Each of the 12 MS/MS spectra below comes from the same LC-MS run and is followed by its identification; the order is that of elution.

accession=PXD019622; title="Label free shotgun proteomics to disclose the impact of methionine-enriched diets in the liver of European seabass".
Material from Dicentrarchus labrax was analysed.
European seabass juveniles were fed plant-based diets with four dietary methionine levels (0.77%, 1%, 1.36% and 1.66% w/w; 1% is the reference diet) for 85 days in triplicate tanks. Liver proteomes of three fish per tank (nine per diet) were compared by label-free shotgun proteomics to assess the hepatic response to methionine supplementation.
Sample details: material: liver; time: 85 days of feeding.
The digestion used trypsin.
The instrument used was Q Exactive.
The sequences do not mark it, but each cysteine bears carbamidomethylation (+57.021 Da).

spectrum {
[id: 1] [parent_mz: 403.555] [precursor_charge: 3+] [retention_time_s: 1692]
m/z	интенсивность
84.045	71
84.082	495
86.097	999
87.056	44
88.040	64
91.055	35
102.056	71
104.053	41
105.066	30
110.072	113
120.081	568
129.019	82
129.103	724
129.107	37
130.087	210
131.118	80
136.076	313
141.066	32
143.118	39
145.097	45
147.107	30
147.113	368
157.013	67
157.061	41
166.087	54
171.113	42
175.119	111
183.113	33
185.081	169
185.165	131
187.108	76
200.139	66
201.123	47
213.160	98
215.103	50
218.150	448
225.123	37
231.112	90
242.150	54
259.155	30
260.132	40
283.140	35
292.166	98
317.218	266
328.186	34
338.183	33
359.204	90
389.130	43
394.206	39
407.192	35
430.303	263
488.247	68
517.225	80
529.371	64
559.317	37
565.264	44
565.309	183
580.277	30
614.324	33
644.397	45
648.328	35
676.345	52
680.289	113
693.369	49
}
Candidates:
1. YKDSADVIVAK, probability 0.99
Matched peaks:
mz,ion
84.082,imm(K-NH3)
86.097,imm(L/I)
88.040,imm(D)
129.103,y1-H2O
130.087,y1-NH3
136.076,imm(Y)
143.118,internal VA-CO
147.113,y1
171.113,internal VA
185.165,internal VI-CO
187.108,internal DV-CO
200.139,y2-H2O
201.123,y2-NH3
213.160,internal VI
215.103,internal DV
218.150,y2
292.166,b2
317.218,y3
328.186,internal DVI
389.130,internal DSAD
407.192,b3
430.303,y4
529.371,y5
565.264,b5
644.397,y6
680.289,b6

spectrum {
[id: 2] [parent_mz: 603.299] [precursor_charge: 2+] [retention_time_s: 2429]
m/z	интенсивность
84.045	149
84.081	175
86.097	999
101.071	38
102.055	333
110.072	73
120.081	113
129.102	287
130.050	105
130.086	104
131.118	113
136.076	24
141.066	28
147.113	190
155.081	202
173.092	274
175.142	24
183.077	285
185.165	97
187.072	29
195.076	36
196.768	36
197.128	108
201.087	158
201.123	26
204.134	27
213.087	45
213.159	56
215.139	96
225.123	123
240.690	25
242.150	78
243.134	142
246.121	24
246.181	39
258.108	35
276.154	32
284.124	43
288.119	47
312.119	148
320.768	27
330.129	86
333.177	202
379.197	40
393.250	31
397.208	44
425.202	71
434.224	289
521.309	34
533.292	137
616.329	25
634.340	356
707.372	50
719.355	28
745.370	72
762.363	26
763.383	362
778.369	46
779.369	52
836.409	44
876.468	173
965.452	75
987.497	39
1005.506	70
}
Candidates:
1. EAELETVTGEK, probability 0.99
Matched peaks:
mz,ion
84.045,imm(E-H2O)
84.081,imm(K-NH3)
86.097,imm(L/I)
102.055,a1
129.102,y1-H2O
130.086,y1-NH3
147.113,y1
173.092,a2
183.077,b2-H2O
187.072,internal GE
201.087,b2
201.123,internal TV
215.139,internal EL-CO
225.123,internal EL-H2O
243.134,internal EL
276.154,y2
288.119,internal TGE
312.119,b3-H2O
330.129,b3
333.177,y3
425.202,b4-H2O
434.224,y4
533.292,y5
616.329,y6-H2O
634.340,y6
745.370,y7-H2O
763.383,y7
876.468,y8
987.497,y9-H2O
1005.506,y9

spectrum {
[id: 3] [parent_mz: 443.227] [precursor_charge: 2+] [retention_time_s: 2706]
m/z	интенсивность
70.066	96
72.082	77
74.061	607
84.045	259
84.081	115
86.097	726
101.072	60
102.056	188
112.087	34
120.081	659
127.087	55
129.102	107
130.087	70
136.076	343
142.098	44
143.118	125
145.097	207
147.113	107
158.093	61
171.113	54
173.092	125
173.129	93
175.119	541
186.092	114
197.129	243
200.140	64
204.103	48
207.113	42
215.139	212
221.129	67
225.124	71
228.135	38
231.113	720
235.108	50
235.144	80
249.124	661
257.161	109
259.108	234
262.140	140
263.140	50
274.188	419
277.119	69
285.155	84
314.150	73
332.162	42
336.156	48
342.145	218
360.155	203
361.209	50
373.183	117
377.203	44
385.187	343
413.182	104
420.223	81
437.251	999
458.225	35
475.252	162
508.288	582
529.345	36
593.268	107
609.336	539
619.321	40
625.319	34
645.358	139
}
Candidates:
1. EFTAYVR, probability 0.99
Matched peaks:
mz,ion
72.082,imm(V)
74.061,imm(T)
84.045,imm(E-H2O)
102.056,a1
112.087,imm(R-NH3)
120.081,imm(F)
136.076,imm(Y)
145.097,internal TA-CO
158.093,y1-NH3
173.092,internal TA
175.119,y1
207.113,internal AY-CO
235.108,internal AY
235.144,internal YV-CO
249.124,a2
257.161,y2-NH3
259.108,b2-H2O
263.140,internal YV
274.188,y2
277.119,b2
336.156,internal TAY
360.155,b3-H2O
420.223,y3-NH3
437.251,y3
508.288,y4
609.336,y5
Further peaks fit a co-eluting peptide: RSEYGLTFTEK, charge 3, m/z 444.23; its peaks: y1 147.113, b3 373.183, y3 377.203, b5 593.268, y5 625.319

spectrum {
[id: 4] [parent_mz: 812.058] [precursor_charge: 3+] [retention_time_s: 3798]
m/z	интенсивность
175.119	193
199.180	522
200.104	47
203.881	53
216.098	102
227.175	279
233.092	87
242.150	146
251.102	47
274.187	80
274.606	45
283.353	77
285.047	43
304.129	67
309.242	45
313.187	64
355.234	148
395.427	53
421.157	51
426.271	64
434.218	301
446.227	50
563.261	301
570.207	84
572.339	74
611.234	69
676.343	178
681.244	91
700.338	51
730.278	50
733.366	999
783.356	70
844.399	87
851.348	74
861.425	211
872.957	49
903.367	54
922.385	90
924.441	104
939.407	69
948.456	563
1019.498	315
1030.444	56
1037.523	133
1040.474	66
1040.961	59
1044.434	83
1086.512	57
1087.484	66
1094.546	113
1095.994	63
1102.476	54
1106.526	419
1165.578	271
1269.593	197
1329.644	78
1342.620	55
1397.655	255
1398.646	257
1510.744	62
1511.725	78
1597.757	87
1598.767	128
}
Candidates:
1. ILQACGGHSIGAYSASQGIECVR, probability 0.99
Matched peaks:
mz,ion
175.119,y1
199.180,a2
200.104,internal QA
216.098,internal SQ
227.175,b2
233.092,internal YS-H2O
242.150,internal LQ
251.102,internal YS
274.187,y2
313.187,internal LQA
355.234,b3
426.271,b4
434.218,y3
563.261,y4
676.343,y5
700.338,b7
733.366,y6
844.399,y7-NH3
861.425,y7
924.441,b9
948.456,y8
1019.498,y9
1037.523,b10
1040.474,y20++
1094.546,b11
1095.994,y21-NH3++
1106.526,y10
1165.578,b12
1269.593,y11
1397.655,y13
1398.646,b14-NH3
1510.744,y14
1597.757,y15
1598.767,y15 M+1

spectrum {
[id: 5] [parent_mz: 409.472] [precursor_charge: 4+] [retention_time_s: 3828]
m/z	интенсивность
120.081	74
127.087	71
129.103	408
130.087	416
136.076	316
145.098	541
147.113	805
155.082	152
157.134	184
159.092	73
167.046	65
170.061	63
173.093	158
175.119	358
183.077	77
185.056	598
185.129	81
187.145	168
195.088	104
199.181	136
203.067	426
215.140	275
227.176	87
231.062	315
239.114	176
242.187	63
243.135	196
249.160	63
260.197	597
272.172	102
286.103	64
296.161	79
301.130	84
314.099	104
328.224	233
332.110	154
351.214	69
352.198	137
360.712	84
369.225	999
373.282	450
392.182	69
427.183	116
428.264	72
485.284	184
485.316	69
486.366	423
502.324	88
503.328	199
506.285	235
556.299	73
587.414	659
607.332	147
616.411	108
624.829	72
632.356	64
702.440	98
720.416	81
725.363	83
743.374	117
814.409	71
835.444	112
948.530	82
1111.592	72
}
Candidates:
1. TALTHYLDITHPPR, probability 0.99
Matched peaks:
mz,ion
136.076,imm(Y)
145.098,a2
155.082,b2-H2O
173.093,b2
175.119,y1
272.172,y2
351.214,y3-H2O
352.198,y3-NH3
360.712,y6++
369.225,y3
392.182,internal YLD
506.285,y4
556.299,y9++
607.332,y5
624.829,y10++
720.416,y6
835.444,y7
948.530,y8
1111.592,y9
Further peaks fit a co-eluting peptide: DDTLLLK, charge 2, m/z 409.24; its peaks: y1 147.113, b2 231.062, y2 260.197, b3 332.110, y3 373.282, y4 486.366, y5 587.414, y6 702.440

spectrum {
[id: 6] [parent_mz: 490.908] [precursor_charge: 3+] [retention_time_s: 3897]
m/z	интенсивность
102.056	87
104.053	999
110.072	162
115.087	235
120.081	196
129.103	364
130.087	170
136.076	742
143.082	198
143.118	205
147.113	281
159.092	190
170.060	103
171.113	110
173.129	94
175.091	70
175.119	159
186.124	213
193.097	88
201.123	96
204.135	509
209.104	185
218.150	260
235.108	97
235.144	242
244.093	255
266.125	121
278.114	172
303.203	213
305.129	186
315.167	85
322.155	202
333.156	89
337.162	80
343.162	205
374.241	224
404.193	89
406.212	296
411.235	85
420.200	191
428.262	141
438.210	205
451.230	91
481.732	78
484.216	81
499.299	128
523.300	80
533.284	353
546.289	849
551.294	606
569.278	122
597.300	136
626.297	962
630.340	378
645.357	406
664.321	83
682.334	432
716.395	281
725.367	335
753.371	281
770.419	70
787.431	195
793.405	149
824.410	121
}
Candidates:
1. AALSGTGGMVGYGMAK, probability 0.90
Matched peaks:
mz,ion
104.053,imm(M)
115.087,a2
129.103,y1-H2O
130.087,y1-NH3
136.076,imm(Y)
143.082,b2
147.113,y1
201.123,y2-NH3
218.150,y2
278.114,internal GYG
406.212,y4
569.278,y5
597.300,b8-H2O
626.297,y6
725.367,y7
Further peaks fit a co-eluting peptide: AHGATIMAAVGDAVGK, charge 3, m/z 490.26; its peaks: y2 204.135, b2 209.104, b3 266.125, y3 303.203, b4 337.162, y4 374.241, b5 438.210, y6 546.289, b6 551.294, y7 645.357, b7 682.334, y8 716.395, b8 753.371, y9 787.431, b9 824.410

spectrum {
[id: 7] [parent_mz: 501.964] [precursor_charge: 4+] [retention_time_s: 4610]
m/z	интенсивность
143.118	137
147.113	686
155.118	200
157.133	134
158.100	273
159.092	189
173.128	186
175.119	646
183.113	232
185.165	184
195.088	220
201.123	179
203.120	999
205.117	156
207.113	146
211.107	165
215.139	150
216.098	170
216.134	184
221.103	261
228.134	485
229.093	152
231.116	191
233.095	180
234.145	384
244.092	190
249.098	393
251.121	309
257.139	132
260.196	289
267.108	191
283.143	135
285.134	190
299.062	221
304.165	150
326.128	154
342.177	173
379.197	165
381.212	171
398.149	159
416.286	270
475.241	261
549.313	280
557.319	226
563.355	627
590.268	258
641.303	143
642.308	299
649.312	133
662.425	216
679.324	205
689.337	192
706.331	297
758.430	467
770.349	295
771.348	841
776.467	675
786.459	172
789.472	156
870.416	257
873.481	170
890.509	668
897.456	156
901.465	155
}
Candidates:
1. FMEHFYCFHGHMFSK, probability 0.90
Matched peaks:
mz,ion
147.113,y1
216.134,y2-H2O
234.145,y2
251.121,a2
381.212,y3
649.312,y5
706.331,y6

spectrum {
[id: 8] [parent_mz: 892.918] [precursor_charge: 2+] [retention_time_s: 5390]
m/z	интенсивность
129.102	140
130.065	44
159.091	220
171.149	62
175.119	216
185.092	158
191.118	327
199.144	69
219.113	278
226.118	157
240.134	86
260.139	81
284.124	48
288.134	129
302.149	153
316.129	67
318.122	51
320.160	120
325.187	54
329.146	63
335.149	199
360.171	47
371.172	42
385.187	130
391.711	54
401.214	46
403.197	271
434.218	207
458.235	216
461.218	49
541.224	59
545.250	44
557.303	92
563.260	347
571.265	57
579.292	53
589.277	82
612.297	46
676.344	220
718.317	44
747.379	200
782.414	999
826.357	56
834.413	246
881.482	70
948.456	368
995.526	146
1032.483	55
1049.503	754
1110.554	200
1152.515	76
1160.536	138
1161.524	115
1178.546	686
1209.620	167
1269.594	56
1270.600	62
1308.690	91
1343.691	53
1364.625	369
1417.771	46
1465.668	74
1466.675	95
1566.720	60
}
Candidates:
1. AFTTWETNSAIEVCR, probability 0.99
Matched peaks:
mz,ion
159.091,imm(W)
175.119,y1
191.118,a2
219.113,b2
260.139,internal TW-CO
288.134,internal TW
302.149,b3-H2O
316.129,internal WE
318.122,y2-NH3
320.160,b3
335.149,y2
403.197,b4-H2O
434.218,y3
545.250,y4-H2O
563.260,y4
589.277,b5-H2O
676.344,y5
718.317,b6-H2O
747.379,y6
834.413,y7
948.456,y8
1032.483,y9-NH3
1049.503,y9
1160.536,y10-H2O
1161.524,y10-NH3
1178.546,y10
1364.625,y11
1465.668,y12
1466.675,y12 M+1
1566.720,y13
Further peaks fit a co-eluting peptide: EKPQEADGIDSVVVVDNVPQVGPER, charge 3, m/z 892.79; its peaks: y3 401.214, y4 458.235, y5 557.303, b5 612.297, y7 782.414, y8 881.482, y9 995.526, y10 1110.554, y11 1209.620, b12 1269.594, y12 1308.690

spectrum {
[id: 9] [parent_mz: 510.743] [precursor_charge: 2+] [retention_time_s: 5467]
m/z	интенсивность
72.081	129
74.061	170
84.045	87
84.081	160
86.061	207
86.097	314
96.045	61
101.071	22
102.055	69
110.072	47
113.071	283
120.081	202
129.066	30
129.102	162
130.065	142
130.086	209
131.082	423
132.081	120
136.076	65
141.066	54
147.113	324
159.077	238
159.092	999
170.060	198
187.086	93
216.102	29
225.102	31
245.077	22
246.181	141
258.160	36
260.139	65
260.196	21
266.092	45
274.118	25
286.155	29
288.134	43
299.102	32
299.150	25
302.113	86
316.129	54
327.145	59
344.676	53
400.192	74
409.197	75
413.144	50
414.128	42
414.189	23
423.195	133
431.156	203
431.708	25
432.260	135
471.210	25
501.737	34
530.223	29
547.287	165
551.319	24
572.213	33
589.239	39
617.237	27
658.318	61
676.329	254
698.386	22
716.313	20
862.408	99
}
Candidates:
1. GTWEDWVK, probability 0.99
Matched peaks:
mz,ion
72.081,imm(V)
74.061,imm(T)
84.045,imm(E-H2O)
84.081,imm(K-NH3)
102.055,imm(E)
129.102,y1-H2O
130.086,y1-NH3
131.082,a2
141.066,b2-H2O
147.113,y1
159.077,b2
159.092,imm(W)
245.077,internal ED
246.181,y2
258.160,internal WV-CO
260.139,internal TW-CO
274.118,internal DW-CO
286.155,internal WV
288.134,internal TW
302.113,internal DW
316.129,internal WE
327.145,b3-H2O
413.144,internal WED-H2O
423.195,y6-NH3++
431.156,internal WED
431.708,y6++
432.260,y3
501.737,precursor-H2O++
530.223,internal EDWV
547.287,y4
617.237,internal WEDW
658.318,y5-H2O
676.329,y5
862.408,y6

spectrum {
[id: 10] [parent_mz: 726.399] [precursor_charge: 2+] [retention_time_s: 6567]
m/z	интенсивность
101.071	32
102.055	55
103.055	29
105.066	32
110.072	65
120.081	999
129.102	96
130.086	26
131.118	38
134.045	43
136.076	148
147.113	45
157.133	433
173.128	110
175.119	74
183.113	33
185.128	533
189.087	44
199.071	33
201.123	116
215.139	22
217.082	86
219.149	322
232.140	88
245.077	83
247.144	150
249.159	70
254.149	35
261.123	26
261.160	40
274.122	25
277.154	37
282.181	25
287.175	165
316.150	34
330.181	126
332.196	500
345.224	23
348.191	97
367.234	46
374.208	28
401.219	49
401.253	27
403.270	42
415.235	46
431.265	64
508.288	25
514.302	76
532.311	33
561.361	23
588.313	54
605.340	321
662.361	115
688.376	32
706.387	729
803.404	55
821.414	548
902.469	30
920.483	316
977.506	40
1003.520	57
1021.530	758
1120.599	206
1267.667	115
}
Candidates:
1. AIFVTVDTPYLGR, probability 0.99
Matched peaks:
mz,ion
120.081,imm(F)
136.076,imm(Y)
157.133,a2
173.128,internal VT-CO
175.119,y1
183.113,internal VT-H2O
185.128,b2
189.087,internal DT-CO
199.071,internal DT-H2O
201.123,internal VT
217.082,internal DT
219.149,internal FV-CO
232.140,y2
247.144,internal FV
249.159,internal YL-CO
261.123,internal PY
261.160,internal IF
277.154,internal YL
316.150,internal TVD
330.181,internal FVT-H2O
332.196,b3
345.224,y3
348.191,internal FVT
374.208,internal PYL
403.270,a4
431.265,b4
508.288,y4
514.302,b5-H2O
532.311,b5
588.313,y5-NH3
605.340,y5
688.376,y6-H2O
706.387,y6
803.404,y7-H2O
821.414,y7
902.469,y8-H2O
920.483,y8
1003.520,y9-H2O
1021.530,y9
1120.599,y10
1267.667,y11

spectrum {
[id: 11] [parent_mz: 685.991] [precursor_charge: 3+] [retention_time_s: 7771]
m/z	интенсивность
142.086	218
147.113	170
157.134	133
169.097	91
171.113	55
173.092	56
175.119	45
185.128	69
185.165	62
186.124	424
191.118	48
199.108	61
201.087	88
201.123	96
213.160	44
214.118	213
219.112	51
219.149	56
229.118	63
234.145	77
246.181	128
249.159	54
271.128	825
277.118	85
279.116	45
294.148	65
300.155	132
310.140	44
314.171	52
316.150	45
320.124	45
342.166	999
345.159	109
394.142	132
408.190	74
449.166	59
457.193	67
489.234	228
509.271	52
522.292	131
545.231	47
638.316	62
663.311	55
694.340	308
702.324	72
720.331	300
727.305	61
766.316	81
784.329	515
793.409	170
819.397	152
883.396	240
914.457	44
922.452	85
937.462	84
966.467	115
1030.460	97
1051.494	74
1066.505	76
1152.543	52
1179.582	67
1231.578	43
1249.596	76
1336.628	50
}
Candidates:
1. NVMFDISPTEEVGDFEVK, probability 0.99
Matched peaks:
mz,ion
147.113,y1
186.124,a2
214.118,b2
246.181,y2
316.150,internal DIS
320.124,internal GDF
345.159,b3
394.142,internal MFD
449.166,internal GDFE
457.193,internal PTEE
522.292,y4
694.340,y6
702.324,b6-H2O
793.409,y7
922.452,y8
1051.494,y9
1152.543,y10
1231.578,y11-H2O
1249.596,y11
1336.628,y12
Further peaks fit a co-eluting peptide: LADLLESHLEEFVQAESK, charge 3, m/z 686.68; its peaks: b2 185.128, y2 234.145, b3 300.155, y8 937.462, y9 1066.505, y10 1179.582

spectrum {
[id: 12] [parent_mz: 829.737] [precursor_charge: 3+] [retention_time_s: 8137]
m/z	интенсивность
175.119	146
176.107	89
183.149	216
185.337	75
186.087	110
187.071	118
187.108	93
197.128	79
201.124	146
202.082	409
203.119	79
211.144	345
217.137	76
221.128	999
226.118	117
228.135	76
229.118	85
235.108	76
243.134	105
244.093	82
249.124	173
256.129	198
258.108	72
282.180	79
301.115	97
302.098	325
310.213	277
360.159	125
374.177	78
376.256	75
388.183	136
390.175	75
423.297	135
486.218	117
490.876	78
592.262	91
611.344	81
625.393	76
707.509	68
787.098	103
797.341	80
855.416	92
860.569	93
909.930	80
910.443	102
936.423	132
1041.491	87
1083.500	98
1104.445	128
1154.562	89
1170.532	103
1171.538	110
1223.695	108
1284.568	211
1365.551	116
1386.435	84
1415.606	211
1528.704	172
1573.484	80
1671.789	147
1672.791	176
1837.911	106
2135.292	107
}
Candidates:
1. SNVSPAIFPEYQLWEDHWIR, probability 0.90
Matched peaks:
mz,ion
175.119,y1
202.082,b2
388.183,b4
611.344,y4
855.416,y6
909.930,y13++
1041.491,y7
1671.789,y12
1672.791,y12 M+1